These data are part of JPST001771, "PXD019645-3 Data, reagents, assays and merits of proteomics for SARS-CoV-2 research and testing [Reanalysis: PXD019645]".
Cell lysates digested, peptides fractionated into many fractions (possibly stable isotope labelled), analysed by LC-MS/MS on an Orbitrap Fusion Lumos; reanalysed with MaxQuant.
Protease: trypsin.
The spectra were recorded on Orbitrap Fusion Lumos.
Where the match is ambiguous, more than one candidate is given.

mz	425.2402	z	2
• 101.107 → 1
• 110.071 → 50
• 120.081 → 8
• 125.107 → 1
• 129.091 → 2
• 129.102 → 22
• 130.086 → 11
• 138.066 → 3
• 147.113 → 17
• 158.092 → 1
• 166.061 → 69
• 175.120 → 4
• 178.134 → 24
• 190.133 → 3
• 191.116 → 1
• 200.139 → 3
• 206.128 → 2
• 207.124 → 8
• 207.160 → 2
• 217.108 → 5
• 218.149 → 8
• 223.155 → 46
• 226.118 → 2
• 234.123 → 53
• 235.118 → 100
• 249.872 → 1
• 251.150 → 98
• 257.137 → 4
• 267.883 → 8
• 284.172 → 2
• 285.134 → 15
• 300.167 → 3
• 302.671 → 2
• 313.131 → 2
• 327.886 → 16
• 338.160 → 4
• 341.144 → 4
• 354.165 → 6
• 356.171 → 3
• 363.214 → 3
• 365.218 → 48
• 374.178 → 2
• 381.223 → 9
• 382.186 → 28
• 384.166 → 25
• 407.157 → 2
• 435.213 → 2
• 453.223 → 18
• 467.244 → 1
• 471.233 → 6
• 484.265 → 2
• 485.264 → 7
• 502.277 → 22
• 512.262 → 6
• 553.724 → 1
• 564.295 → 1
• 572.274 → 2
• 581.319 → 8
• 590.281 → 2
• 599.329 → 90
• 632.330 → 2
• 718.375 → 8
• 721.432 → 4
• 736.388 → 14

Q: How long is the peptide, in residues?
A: Length: 7 residues.

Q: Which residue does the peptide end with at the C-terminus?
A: K, that is, lysine.

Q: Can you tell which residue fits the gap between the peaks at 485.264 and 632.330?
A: Gap 147.066: phenylalanine (F), residue mass 147.068.

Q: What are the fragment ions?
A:
235.118: internal HP
251.150: b2
599.329: y5
110.071: imm. H
365.218: y3
223.155: a2
382.186: internal PHF
129.102: y1-H2O
502.277: y4
453.223: internal PHFA
147.113: y1
285.134: internal HF
736.388: y6
130.086: y1-NH3
218.149: y2
207.124: internal HP-CO
120.081: imm. F
485.264: b4
300.167: y5²⁺
356.171: internal HFA
200.139: y2-H2O
484.265: y4-H2O
632.330: b5
101.107: imm. K

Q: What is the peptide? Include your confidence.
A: LHPHFAK
Certainty: 99%

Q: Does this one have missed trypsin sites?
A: No missed sites.

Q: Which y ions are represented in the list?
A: y1, y2, y3, y4, y5 and y6.

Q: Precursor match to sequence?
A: Theoretical m/z = 425.2401, thus error = +0.2 ppm.